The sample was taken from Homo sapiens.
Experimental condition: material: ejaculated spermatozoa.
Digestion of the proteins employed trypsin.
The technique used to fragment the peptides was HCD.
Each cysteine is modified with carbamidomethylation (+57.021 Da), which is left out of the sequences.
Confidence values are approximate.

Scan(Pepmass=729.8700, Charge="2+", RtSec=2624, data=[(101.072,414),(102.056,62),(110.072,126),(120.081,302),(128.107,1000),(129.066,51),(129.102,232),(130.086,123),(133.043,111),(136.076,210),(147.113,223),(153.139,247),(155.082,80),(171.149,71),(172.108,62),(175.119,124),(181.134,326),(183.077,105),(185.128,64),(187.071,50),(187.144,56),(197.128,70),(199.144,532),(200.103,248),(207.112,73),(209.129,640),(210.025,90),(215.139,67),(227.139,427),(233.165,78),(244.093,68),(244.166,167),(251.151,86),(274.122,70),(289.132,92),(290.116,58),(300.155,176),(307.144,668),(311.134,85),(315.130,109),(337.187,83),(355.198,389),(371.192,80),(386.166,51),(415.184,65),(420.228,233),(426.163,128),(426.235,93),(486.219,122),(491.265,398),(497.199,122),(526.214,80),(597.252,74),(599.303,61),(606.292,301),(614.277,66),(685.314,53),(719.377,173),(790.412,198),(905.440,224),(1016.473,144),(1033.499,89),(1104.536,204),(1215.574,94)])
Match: [Acetyl]-LAQAQDALDALCK
Probability correct: 99%
Elemental formula: C61H103N17O22S
Calculated monoisotopic mass: 1457.7184 Da
Intensity explained: 72%
Bond coverage: 11 of 12
Precursor neutral mass: 1457.725 Da
Residues the ladder does not order: L1-A2
Ions assigned: 101.07 -> Q immonium, 128.11 -> a(1), 129.10 -> y(1)-H2O, 130.09 -> y(1)-NH3, 133.04 -> C(cam) immonium, 147.11 -> y(1), 172.11 -> internal-AQ-CO, 185.13 -> internal-AL, 187.07 -> internal-DA, 199.14 -> a(2), 200.10 -> internal-AQ, 209.13 -> b(2)-H2O, 227.14 -> b(2), 244.09 -> internal-QD, 274.12 -> internal-LC, 289.13 -> y(2)-H2O, 290.12 -> y(2)-NH3, 300.16 -> internal-DAL, 307.14 -> y(2), 315.13 -> internal-AQD, 337.19 -> b(3)-H2O, 355.20 -> b(3), 371.19 -> internal-ALDA, 386.17 -> internal-AQDA, 415.18 -> internal-DALD, 420.23 -> y(3), 426.24 -> b(4), 491.27 -> y(4), 606.29 -> y(5), 719.38 -> y(6), 790.41 -> y(7), 905.44 -> y(8), 1016.47 -> y(9)-NH3, 1033.50 -> y(9), 1104.54 -> y(10), 1215.57 -> y(11)-NH3